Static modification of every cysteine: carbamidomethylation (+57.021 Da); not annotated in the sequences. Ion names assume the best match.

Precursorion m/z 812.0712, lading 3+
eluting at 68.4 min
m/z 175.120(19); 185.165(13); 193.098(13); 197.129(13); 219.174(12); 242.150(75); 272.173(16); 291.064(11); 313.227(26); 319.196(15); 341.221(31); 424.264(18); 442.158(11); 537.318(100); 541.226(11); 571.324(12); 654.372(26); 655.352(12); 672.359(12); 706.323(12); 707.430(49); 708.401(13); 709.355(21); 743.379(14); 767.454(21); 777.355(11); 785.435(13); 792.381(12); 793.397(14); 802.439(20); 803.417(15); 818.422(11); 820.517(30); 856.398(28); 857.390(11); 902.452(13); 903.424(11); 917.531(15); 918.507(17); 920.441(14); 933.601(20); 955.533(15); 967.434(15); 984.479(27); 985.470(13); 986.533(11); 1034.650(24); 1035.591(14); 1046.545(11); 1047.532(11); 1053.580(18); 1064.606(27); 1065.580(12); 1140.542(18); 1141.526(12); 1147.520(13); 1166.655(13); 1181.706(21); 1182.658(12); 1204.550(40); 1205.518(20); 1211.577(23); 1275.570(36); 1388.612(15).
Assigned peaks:
| m/z | ion |
|---|---|
| 242.150 | b3 |
| 313.227 | a4 |
| 319.196 | y3 |
| 341.221 | b4 |
| 709.355 | y6 |
| 785.435 | b8-H2O |
| 803.417 | b8 |
| 856.398 | y7 |
| 967.434 | y8-NH3 |
| 1046.545 | b10 |
| 1140.542 | y10-CH4SO |
| 1147.520 | y9 |
| 1204.550 | y10 |
| 1211.577 | y11-CH4SO |
| 1275.570 | y11 |
Candidates, best first: {"GALVLGYEGWLAGYQM[Oxidation]NFETAK": "90%"}
Monoisotopic mass: 2433.1675 Da; Mass error: +10.0 ppm; Matched intensity: 30%; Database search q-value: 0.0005; Source protein: Non-selective voltage-gated ion channel VDAC1 (VDAC1, P21796); Protein positions: 140-161; Species: Homo sapiens; Order taken from the database: G1-L3, L5-E8, G9-W10, Y14-Q15, N17-E19, T20-K22

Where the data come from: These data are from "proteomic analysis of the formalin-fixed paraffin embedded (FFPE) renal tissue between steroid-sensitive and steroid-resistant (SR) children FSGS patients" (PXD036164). The biological source of the sample is Homo sapiens. Recorded for this sample: material: kidney biopsy, formalin-fixed paraffin-embedded; clinical group: focal segmental glomerulosclerosis (children). Proteins were subjected to digestion with trypsin. Spectra from Q Exactive HF, fragmentation method HCD.